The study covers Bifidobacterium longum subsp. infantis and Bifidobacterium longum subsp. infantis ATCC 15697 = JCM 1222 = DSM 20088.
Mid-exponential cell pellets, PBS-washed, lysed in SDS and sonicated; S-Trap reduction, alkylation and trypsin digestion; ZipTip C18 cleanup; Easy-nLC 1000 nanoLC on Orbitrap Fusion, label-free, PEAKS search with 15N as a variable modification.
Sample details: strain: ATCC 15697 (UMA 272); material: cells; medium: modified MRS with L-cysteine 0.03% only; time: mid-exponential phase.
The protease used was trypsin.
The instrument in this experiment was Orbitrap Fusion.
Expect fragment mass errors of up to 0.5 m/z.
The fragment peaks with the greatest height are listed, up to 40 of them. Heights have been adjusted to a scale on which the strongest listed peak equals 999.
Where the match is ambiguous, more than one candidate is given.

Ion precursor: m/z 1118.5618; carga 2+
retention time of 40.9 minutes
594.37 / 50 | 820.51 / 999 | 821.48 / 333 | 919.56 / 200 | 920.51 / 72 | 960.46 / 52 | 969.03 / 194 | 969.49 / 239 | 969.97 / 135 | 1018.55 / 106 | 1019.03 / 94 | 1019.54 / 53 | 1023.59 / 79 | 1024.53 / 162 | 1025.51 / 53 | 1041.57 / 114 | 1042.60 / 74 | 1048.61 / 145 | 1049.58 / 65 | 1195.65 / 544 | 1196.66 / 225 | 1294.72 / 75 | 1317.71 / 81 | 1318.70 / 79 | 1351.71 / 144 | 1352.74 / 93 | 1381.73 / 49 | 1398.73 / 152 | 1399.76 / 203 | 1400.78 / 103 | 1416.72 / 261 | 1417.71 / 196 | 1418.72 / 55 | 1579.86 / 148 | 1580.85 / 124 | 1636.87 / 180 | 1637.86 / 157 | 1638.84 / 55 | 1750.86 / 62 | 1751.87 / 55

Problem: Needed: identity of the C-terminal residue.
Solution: K (lysine).

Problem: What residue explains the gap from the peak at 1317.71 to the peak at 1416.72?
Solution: The residue matching the gap of 99.01 is valine (V), residue mass 99.07.

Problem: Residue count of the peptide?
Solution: The peptide has 21 residues.

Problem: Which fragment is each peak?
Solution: [(594.37, "y6"), (820.51, "y8"), (821.48, "y8 iso1"), (919.56, "y9"), (920.51, "y9 iso1"), (969.03, "y18²⁺"), (1018.55, "y19²⁺"), (1023.59, "b10-H2O"), (1024.53, "b10-NH3"), (1025.51, "b10-NH3 iso1"), (1041.57, "b10"), (1042.60, "b10 iso1"), (1048.61, "y10"), (1049.58, "y10 iso1"), (1195.65, "y11"), (1196.66, "y11 iso1"), (1294.72, "y12"), (1317.71, "b12"), (1318.70, "b12 iso1"), (1351.71, "y13"), (1352.74, "y13 iso1"), (1398.73, "b13-H2O"), (1399.76, "b13-NH3"), (1400.78, "b13-NH3 iso1"), (1416.72, "b13"), (1417.71, "b13 iso1"), (1579.86, "y15"), (1580.85, "y15 iso1"), (1636.87, "y16"), (1637.86, "y16 iso1"), (1750.86, "y17"), (1751.87, "y17 iso1")]

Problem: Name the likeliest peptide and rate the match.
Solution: TVVWNGPMGVFEVPEFAAGTK
Confidence: confident, 99%